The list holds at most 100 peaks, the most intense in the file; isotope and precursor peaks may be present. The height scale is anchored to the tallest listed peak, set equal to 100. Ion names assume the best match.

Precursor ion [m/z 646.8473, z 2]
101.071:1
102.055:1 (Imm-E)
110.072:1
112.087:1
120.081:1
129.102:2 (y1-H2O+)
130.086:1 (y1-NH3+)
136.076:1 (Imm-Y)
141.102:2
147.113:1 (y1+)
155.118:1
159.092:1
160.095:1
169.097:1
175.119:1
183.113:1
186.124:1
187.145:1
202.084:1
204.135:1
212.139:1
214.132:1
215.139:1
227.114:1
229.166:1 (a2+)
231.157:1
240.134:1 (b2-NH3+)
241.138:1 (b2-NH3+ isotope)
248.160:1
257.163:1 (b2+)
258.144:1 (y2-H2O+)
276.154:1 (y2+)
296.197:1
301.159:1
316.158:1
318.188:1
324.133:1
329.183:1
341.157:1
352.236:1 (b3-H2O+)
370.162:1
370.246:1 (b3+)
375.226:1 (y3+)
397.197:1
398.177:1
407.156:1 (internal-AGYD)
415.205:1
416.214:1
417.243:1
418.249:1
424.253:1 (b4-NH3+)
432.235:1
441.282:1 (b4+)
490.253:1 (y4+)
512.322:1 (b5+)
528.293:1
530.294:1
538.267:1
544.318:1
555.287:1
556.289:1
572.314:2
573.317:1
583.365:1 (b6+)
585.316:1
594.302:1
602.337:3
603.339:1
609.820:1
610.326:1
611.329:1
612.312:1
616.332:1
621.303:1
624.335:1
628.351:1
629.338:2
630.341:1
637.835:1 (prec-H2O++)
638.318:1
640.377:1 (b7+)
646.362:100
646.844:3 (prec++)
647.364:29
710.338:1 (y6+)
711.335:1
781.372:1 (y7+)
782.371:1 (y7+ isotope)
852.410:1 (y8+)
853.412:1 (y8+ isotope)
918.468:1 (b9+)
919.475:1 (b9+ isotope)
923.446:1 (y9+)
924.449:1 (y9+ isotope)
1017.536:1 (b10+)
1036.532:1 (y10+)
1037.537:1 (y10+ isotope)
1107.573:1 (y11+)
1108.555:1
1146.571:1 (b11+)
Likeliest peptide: K[+57.0215]ALAAAGYDVEK
Confidence: toss-up
Competing matches: [+57.0215]-KALAAAGYDVEK (long shot)
These differ only in where the modification sits.

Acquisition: Source organism: Homo sapiens. The proteins had been digested by trypsin. Measured on Q Exactive HF (HCD).